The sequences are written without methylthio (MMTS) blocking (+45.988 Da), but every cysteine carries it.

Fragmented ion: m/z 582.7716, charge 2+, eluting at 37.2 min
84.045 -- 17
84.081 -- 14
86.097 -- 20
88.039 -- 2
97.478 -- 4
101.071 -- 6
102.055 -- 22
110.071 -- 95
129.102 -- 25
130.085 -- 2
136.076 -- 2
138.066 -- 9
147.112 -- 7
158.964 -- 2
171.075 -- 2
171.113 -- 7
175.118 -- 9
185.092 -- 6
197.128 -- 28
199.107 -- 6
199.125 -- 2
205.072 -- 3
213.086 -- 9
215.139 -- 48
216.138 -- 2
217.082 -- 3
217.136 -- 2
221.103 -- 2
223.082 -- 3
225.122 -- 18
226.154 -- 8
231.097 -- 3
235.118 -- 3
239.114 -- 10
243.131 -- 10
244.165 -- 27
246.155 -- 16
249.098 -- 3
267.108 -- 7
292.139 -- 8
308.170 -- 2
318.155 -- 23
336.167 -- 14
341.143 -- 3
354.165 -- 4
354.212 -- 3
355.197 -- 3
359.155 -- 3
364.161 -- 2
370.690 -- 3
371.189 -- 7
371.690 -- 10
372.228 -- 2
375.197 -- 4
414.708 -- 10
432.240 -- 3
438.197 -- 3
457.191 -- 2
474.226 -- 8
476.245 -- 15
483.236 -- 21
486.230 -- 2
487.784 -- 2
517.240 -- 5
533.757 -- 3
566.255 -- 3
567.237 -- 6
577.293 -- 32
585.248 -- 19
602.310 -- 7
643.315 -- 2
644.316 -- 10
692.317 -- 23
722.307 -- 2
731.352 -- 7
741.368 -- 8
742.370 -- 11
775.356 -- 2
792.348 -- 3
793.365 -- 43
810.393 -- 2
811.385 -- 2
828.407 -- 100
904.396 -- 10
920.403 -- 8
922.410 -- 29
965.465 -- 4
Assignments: 175.118 y1 +R | 246.155 y2 +A | 375.197 y3 +E | 476.245 y4 +T | 577.293 y5 +T | 692.317 y6 +D | 793.365 y7 +T | 922.410 y8 +E | 243.131 b2 +EL | 775.356 y7-H2O | 904.396 y8-H2O | 225.122 b2-H2O | 354.165 b3-H2O | 102.055 a1 | 215.139 a2 | 84.045 imm(E-H2O) | 86.097 imm(L/I) | 88.039 imm(D)
Best match: ELETDTTEAR, confident, 99%
PTMs: none
Theoretical neutral mass: 1163.5306 Da
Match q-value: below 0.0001
Neutral mass: 1163.529 Da
Order not shown by the fragments: E1-L2

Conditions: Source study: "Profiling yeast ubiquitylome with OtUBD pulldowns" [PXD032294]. The sample is from Saccharomyces cerevisiae. The proteins were cleaved with trypsin. Note that the instrument was Q Exactive.